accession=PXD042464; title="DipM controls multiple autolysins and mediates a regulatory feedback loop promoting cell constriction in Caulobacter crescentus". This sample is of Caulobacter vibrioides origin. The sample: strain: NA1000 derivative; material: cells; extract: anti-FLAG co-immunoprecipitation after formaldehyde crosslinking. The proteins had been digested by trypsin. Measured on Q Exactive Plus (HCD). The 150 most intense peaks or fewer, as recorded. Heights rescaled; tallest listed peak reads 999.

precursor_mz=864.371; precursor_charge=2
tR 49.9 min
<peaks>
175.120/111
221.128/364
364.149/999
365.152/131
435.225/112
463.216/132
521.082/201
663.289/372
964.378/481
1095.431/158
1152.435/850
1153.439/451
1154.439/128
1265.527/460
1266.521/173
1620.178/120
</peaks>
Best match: TFDVLGMGEDGMGGGER, probability 90%
Mods: none
Calculated monoisotopic mass: 1726.7291 Da
Intensity explained: 94%
Protein: Amelogenin/CpxP-related protein (CCNA_03997, A0A0H3J1T3)
Position in protein: 176-192
Stretches of unproven order: T1-D3, G8-D10, G11-E16
Marked peaks: 175.12 y1; 221.13 a2; 364.15 b3; 365.15 b3+i; 435.23 a4; 463.22 b4; 663.29 y7; 964.38 y10; 1095.43 y11; 1152.44 y12; 1153.44 y12+i; 1154.44 y12+2i; 1265.53 y13; 1266.52 y13+i